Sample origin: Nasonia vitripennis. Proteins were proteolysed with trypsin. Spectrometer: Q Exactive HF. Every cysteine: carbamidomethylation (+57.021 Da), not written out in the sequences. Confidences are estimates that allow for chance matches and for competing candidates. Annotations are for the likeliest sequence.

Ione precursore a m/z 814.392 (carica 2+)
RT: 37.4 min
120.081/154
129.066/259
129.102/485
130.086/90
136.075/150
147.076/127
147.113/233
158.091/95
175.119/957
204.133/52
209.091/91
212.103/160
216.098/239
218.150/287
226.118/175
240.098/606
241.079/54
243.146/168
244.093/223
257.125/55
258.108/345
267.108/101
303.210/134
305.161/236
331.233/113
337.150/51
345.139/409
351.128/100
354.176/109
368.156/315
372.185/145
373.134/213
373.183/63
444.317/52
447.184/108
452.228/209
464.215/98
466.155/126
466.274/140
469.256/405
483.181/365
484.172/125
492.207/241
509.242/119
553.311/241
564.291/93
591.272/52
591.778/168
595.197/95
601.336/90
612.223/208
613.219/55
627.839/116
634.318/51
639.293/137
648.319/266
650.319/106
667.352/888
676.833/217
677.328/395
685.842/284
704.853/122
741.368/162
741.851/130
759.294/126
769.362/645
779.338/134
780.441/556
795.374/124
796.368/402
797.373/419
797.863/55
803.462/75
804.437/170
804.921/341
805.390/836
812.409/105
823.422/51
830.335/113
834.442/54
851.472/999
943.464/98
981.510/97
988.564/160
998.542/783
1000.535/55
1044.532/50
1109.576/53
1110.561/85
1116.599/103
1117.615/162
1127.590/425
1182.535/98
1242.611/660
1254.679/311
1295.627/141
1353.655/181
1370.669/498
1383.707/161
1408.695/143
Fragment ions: [(175.119, "y1"), (303.210, "y2"), (466.274, "y3"), (553.311, "y4"), (667.352, "y5"), (780.441, "y6"), (851.472, "y7"), (998.542, "y8"), (1127.590, "y9"), (564.291, "y9^2"), (1242.611, "y10"), (1370.669, "y11"), (685.842, "y11^2"), (258.108, "b2"), (158.091, "y1-NH3"), (650.319, "y5-NH3"), (834.442, "y7-NH3"), (981.510, "y8-NH3"), (1109.576, "y9-H2O"), (1110.561, "y9-NH3"), (1353.655, "y11-NH3"), (676.833, "y11-H2O^2"), (677.328, "y11-NH3^2"), (741.368, "y12-NH3^2"), (240.098, "b2-H2O"), (241.079, "b2-NH3"), (368.156, "b3-H2O"), (483.181, "b4-H2O"), (484.172, "b4-NH3"), (612.223, "b5-H2O"), (613.219, "b5-NH3"), (759.294, "b6-H2O"), (830.335, "b7-H2O"), (805.390, "prec-H2O^2"), (216.098, "int. QD-CO"), (244.093, "int. QD"), (257.125, "int. QQ"), (373.134, "int. QDE"), (120.081, "immonium F"), (136.075, "immonium Y")]
Top hit: EQQDEFAINSYKR 99%
Mods: none
Molecular formula: C70H106N20O25
Monoisotopic mass: 1626.7638 Da
Explained intensity: 55%
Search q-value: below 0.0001
Neutral mass: 1626.769 Da